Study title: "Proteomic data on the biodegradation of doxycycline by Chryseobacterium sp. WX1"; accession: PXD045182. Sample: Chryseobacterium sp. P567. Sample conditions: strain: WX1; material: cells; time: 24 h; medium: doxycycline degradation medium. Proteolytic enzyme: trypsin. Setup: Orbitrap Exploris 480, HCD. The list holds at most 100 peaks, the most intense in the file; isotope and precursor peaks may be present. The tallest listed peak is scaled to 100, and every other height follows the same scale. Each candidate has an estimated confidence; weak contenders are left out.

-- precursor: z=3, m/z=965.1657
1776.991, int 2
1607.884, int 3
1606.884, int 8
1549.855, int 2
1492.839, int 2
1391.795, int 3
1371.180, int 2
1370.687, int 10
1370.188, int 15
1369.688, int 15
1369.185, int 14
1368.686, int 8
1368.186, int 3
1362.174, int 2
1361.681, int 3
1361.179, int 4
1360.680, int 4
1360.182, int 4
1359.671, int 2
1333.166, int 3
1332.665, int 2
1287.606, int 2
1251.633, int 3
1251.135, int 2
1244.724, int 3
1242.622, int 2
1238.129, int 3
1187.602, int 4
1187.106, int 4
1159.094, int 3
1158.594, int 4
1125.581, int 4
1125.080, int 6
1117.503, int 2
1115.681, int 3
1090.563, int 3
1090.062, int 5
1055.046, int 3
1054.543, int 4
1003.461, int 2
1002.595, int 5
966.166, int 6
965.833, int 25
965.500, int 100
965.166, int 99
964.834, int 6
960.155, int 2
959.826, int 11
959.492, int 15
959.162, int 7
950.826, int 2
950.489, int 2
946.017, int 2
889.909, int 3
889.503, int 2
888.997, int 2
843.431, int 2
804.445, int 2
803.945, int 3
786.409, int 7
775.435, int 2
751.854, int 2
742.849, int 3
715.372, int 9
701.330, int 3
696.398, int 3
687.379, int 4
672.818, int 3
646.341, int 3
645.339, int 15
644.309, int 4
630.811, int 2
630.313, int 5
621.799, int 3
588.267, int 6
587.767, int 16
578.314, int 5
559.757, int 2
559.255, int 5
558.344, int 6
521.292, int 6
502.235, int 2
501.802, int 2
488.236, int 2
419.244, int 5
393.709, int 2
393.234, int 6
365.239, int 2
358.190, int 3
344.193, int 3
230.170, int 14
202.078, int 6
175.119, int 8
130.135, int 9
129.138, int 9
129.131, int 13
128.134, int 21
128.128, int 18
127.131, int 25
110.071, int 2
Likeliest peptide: none found
Observed mass: 2892.475 Da